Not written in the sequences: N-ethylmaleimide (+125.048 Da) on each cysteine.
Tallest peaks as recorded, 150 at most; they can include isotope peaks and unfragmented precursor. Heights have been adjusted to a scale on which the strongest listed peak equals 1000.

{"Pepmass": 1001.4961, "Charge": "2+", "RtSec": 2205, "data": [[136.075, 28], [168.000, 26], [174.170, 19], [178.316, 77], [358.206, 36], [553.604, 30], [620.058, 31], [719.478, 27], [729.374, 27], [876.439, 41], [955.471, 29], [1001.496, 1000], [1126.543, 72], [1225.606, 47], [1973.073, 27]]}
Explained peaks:
y3	358.206
y9	955.471
y11	1126.543
y12	1225.606
b8	876.439
p++	1001.496
immonium Y	136.075
Best candidate: AAYLETQVGNPEGADKPNK (weak)

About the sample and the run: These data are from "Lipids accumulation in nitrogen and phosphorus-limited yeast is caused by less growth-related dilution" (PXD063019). The study covers Yarrowia lipolytica and Rhodotorula toruloides. Sample conditions: strain: IFO0880; material: cells; method: label-free data-dependent acquisition, Orbitrap Fusion Lumos. Proteolytic enzyme: trypsin. The method of fragmentation was HCD.